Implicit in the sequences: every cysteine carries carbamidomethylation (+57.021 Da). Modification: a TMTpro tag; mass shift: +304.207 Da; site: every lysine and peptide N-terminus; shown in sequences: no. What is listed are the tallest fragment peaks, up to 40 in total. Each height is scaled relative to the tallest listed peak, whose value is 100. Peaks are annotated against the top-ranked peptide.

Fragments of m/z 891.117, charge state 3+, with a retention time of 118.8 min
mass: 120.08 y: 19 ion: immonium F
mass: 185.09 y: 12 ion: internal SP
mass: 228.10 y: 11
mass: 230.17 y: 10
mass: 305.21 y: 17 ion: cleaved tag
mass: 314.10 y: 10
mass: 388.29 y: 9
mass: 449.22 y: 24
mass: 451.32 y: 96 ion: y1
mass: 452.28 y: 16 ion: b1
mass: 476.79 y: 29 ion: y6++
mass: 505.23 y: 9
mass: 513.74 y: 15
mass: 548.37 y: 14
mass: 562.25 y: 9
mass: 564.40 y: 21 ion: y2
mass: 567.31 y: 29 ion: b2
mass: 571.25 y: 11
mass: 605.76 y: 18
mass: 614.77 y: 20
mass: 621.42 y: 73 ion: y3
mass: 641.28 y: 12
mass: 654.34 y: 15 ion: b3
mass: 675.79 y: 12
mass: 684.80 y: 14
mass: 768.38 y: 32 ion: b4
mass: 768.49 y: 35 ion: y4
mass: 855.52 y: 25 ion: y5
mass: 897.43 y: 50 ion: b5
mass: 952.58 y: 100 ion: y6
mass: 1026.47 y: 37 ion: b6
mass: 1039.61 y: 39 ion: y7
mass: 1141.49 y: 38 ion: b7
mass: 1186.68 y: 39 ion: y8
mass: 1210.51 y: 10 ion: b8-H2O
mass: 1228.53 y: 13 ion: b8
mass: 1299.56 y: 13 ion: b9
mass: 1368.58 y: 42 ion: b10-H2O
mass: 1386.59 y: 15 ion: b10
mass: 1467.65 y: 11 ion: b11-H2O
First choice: FDSNEEDSASVFSPSFGLK [99%]
Modified residues: only the fixed ones | Elemental formula: C107[13C]14H181N23[15N]4O40 | Theoretical neutral mass: 2670.3310 Da | Backbone bonds with an ion: 18 of 18 | Protein: DNA topoisomerase 2-beta (TOP2B, Q02880) | Position in protein: 1464-1482 | Taxon: Homo sapiens | Observed mass: 2670.329 Da | Stretches of unproven order: none

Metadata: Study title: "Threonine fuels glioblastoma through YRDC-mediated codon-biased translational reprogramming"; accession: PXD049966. The sample material stems from Homo sapiens. The sample: strain: GSC456; material: glioblastoma stem cells; health: glioblastoma; fraction: 04. Proteins were proteolysed with trypsin. Spectra were acquired by HCD fragmentation; the instrument was Orbitrap Fusion Lumos.